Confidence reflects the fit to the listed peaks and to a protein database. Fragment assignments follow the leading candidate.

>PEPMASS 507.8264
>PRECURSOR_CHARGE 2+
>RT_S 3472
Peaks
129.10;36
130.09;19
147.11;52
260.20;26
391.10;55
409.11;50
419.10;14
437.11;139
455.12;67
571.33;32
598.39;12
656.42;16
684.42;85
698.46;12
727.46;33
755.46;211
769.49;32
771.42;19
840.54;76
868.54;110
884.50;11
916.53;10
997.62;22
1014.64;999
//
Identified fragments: 147.11: y1, 260.20: y2, 598.39: y6, 571.33: b5, 684.42: b6, 755.46: b7, 868.54: b8, 129.10: y1-H2O, 130.09: y1-NH3, 656.42: a6, 727.46: a7, 840.54: a8, 1014.64: p
Rank 1: RLFPGLAIK
Probability: 99%
Error: -0.3 ppm
Protein: Kinesin-like protein KIF2C (KIF2C, Q99661)
Position in protein: 10-18
Organism: Homo sapiens
Precursor neutral mass: 1013.638 Da
Residues the ladder does not order: R1-F3, P4-G5

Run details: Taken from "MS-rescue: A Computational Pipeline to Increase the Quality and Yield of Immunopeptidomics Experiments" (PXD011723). The biological material was derived from Homo sapiens. The sample: strain: Jurkat; material: cells; health: T-cell acute lymphoblastic leukemia; treatment: lysis with Triton X-100; dose: 0.113% (w/v); detergent concentration: high relative to critical micelle concentration; extract: HLA class I immunoprecipitation (W6/32); fraction: pooled odd fractions. No protease was used to prepare these peptides. Recorded on Orbitrap Fusion Lumos.